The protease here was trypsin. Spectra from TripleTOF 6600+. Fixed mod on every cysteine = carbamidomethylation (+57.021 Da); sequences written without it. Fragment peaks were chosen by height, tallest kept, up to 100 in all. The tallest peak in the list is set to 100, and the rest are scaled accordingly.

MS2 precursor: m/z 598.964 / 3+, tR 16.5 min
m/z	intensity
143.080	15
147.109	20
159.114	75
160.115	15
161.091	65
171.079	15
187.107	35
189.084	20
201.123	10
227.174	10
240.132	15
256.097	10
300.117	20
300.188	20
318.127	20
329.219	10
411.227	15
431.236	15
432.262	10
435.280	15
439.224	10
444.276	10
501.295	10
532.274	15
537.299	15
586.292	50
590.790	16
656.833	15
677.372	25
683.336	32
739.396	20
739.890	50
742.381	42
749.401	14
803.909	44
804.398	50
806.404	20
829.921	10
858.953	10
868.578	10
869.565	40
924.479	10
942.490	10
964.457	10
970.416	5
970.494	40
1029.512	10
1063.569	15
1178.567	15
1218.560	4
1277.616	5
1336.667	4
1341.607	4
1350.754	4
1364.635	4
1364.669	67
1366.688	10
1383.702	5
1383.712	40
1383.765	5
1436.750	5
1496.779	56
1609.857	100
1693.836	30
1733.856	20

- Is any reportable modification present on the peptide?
  No, none to report.

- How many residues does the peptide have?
  Residues: 16.

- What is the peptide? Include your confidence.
  TSELSVDEKEGWSTVK - 99%

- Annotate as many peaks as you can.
  161.091 a2 | 171.079 b2-H2O | 189.084 b2 | 300.117 b3-H2O | 318.127 b3 | 329.219 y3-H2O | 532.274 y9²⁺ | 677.372 y6 | 803.909 y14²⁺ | 806.404 y7 | 1178.567 y10 | 1277.616 y11 | 1364.669 y12 | 1693.836 y15

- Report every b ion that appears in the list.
  b2 and b3.

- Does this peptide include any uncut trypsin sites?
  The missed-cleavage count is 1, with no cut after K9.